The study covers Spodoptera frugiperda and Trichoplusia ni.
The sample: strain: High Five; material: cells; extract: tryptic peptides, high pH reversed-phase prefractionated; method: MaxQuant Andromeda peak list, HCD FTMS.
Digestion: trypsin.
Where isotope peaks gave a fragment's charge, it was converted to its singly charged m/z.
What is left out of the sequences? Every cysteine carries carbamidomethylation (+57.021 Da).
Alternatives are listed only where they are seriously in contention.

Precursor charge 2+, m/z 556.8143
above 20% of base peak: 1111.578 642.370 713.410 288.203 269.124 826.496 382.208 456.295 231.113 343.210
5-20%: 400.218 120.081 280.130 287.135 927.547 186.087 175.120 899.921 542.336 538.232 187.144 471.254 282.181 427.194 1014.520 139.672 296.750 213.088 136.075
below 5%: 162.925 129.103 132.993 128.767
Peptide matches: {"(carb)-AATLAWLPAR": "85%", "none of these": "15%"}
Calculated mass: 1111.6138 Da | Error: +0.2 ppm | Backbone bonds with an ion: 7 of 9 | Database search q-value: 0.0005 | Organism: Trichoplusia ni
Interpreted peaks:
* 175.120 = y(1)
* 186.087 = b(2)
* 269.124 = b(3)-H2O
* 282.181 = internal LPA
* 287.135 = b(3)
* 343.210 = y(3)
* 382.208 = b(4)-H2O
* 400.218 = b(4)
* 456.295 = y(4)
* 471.254 = b(5)
* 642.370 = y(5)
* 713.410 = y(6)
* 826.496 = y(7)
* 927.547 = y(8)